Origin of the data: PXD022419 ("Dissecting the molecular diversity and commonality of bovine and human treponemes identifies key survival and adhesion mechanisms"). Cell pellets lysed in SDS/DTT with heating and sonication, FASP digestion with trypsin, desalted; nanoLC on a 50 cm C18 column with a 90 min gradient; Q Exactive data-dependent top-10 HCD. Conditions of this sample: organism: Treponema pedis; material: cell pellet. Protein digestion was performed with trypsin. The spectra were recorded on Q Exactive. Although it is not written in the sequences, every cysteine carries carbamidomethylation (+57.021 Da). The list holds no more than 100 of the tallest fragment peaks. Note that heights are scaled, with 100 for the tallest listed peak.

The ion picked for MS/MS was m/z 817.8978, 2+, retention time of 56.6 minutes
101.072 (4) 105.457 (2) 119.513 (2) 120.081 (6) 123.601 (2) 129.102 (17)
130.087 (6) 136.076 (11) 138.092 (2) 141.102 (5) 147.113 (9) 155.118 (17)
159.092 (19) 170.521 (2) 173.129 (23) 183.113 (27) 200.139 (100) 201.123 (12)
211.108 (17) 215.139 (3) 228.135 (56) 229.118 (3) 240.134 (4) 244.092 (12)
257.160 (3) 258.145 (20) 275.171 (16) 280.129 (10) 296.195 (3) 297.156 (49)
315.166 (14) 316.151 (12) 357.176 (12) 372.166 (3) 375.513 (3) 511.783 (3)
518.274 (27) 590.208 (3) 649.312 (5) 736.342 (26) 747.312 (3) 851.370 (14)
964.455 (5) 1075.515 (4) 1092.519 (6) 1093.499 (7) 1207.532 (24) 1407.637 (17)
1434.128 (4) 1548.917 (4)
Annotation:
- Imm-Q, 101.072
- y1-H2O, 129.102
- y1-NH3, 130.087
- y1, 147.113
- Imm-W, 159.092
- internal-LS-CO, 173.129
- internal-LS-H2O, 183.113
- a2, 200.139
- internal-LS, 201.123
- b2-NH3, 211.108
- b2, 228.135
- internal-ID, 229.118
- internal-DQ, 244.092
- y2-H2O, 257.160
- y2-NH3, 258.145
- y2, 275.171
- b3-H2O, 297.156
- b3, 315.166
- internal-SID, 316.151
- internal-IDQ, 357.176
- internal-GWQ, 372.166
- y4, 518.274
- y5, 649.312
- y6, 736.342
- y7, 851.370
- y8, 964.455
- y9, 1092.519
- y10, 1207.532
- y12, 1407.637
Rank 1: NLSIDQLDSMGWQK
Chance of being right: 99%
Other candidates: n/a
Theoretical neutral mass: 1633.7770 Da | Precursor error: +2.5 ppm | Share of listed intensity explained: 85% | Bonds covered: 11 of 13 | Measured neutral mass: 1633.781 Da | Residues the ladder does not order: N1-L2, G11-W12